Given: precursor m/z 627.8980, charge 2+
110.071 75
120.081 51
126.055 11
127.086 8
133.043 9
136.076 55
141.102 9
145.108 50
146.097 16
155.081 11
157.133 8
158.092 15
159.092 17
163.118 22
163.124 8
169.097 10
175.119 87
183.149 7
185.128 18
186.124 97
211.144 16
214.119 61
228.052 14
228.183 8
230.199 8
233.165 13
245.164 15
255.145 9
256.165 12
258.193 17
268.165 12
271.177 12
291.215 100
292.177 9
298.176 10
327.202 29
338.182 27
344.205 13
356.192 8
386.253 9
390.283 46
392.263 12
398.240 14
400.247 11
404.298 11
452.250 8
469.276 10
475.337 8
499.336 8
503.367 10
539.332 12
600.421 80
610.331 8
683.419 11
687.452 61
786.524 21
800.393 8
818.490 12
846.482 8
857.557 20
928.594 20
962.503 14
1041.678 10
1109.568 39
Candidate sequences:
1. NVLAAVSPLVK[iTRAQ4plex] (firm)
Elemental formula: C55[13C]3H103N14[15N]O15
Monoisotopic mass: 1253.7829 Da
Explained intensity: 49%
From protein: Calicin (Ccin, Q8CDE2)
Protein's organism: Mus musculus
Precursor neutral mass: 1253.781 Da
Ion assignments: [(145.108, "intact tag"), (157.133, "int(LA-28)"), (183.149, "int(PL-28)"), (185.128, "int(LA)"), (186.124, "a2"), (211.144, "int(PL)"), (214.119, "b2"), (256.165, "int(LAA)"), (291.215, "y1"), (298.176, "int(SPL)"), (327.202, "b3"), (390.283, "y2"), (398.240, "b4"), (452.250, "b5-17"), (469.276, "b5"), (503.367, "y3"), (600.421, "y4"), (687.452, "y5"), (786.524, "y6"), (857.557, "y7"), (928.594, "y8"), (1041.678, "y9")]

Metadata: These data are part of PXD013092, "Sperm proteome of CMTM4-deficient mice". The material is from Mus musculus. Sample details: material: sperm; itraq mix: Cmtm4 knockout and wild type. The proteins were cleaved with trypsin. The mass spectrometer was Q Exactive.